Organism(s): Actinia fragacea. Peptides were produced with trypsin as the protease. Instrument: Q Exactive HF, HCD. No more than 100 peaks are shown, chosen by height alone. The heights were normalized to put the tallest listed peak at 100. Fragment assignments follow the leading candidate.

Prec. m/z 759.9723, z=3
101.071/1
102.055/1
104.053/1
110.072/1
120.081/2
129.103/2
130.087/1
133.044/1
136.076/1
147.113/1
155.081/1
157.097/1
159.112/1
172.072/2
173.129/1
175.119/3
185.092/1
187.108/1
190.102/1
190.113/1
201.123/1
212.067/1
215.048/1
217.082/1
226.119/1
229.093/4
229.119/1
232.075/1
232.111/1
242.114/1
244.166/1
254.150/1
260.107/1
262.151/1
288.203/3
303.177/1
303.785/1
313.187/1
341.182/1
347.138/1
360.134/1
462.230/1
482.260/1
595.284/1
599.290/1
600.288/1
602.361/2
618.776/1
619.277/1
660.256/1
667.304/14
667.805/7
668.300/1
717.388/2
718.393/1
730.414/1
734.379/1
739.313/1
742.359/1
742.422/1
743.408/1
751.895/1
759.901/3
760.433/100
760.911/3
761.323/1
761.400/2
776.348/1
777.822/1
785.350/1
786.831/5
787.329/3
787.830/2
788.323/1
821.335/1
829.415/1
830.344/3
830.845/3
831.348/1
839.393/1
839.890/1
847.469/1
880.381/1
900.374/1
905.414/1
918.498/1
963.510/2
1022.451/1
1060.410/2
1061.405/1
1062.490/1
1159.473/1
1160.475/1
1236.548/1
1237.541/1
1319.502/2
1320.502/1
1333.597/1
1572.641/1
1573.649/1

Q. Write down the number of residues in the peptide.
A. A total of 21 residues.

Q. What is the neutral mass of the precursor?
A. 2276.895 Da = 3 × (m/z − 1.00728).

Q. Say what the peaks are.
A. 175.119 = y1 +R, 462.230 = y4 +TGE, 599.290 = y5 +H, 785.350 = y7 +AD, 900.374 = y8 +D, 1060.410 = y9 +C(cam), 1159.473 = y10 +V, 1319.502 = y11 +C(cam), 660.256 = y11²⁺, 1572.641 = y14 +PGV, 786.831 = y14²⁺, 830.344 = y15²⁺ +S, 172.072 = b2 +NG, 229.093 = b3 +G, 360.134 = b4 +M, 777.822 = y14-H2O²⁺, 821.335 = y15-H2O²⁺, 212.067 = b3-NH3, 242.114 = internal-SPG, 254.150 = internal-PGV, 341.182 = internal-VSPG, 347.138 = internal-C(cam)VS, 102.055 = immonium E, 104.053 = immonium M, 110.072 = immonium H, 133.044 = immonium C(cam), 600.288 = y5 13C, 787.329 = y14²⁺ 13C, 787.830 = y14²⁺ 13C2, 830.845 = y15²⁺ 13C, 831.348 = y15²⁺ 13C2, 1061.405 = y9 13C, 1160.475 = y10 13C, 1320.502 = y11 13C, 1573.649 = y14 13C

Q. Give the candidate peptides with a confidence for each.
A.
- NGGMC(cam)VSPGVC(cam)VC(cam)DADHTGER, fairly high

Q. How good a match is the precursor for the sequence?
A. Error -3.5 ppm vs. calculated m/z 759.9750.

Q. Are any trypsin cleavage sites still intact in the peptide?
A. No.

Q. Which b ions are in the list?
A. b2, b3 and b4.

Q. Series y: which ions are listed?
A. y1, y4, y5, y7, y8, y9, y10, y11, y14 and y15.